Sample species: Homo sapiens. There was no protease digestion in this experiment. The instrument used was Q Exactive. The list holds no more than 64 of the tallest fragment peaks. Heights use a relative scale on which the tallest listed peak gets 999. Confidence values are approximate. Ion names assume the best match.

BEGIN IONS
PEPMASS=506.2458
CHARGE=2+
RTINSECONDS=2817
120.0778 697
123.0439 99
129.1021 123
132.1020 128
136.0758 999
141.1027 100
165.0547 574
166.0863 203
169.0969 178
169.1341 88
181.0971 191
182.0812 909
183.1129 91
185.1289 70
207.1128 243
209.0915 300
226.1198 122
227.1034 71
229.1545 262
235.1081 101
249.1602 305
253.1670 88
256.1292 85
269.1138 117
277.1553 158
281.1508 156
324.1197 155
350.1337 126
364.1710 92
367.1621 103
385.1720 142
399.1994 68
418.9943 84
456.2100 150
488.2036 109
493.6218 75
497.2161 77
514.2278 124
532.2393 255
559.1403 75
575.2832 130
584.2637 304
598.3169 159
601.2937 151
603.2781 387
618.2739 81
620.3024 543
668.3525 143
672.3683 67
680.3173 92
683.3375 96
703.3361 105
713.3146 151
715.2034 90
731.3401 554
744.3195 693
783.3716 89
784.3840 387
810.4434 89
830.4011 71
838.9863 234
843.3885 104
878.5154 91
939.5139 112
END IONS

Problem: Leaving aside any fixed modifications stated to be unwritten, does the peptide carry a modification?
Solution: Nope.

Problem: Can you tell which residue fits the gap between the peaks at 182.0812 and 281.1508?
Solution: Difference 99.0696, in line with valine (V) (residue mass 99.0684).

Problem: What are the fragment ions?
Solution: 120.0778 imm F, 136.0758 imm Y, 182.0812 y1, 256.1292 internal-PAS, 281.1508 y2, 385.1720 internal-PASE, 456.2100 internal-PASEA, 514.2278 b5-H2O, 532.2393 b5, 575.2832 a6, 584.2637 internal-PASEAQ, 603.2781 b6, 713.3146 b7-H2O, 731.3401 b7, 830.4011 b8

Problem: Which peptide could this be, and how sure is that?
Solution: FPASEAQVY (98%)

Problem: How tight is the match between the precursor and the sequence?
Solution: Calc. m/z 506.2427, error +6.1 ppm.

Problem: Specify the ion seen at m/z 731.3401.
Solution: It is b7 at m/z 731.3401: the first 7 residues (FPASEAQ), charge 1+.

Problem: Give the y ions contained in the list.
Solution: y1 and y2.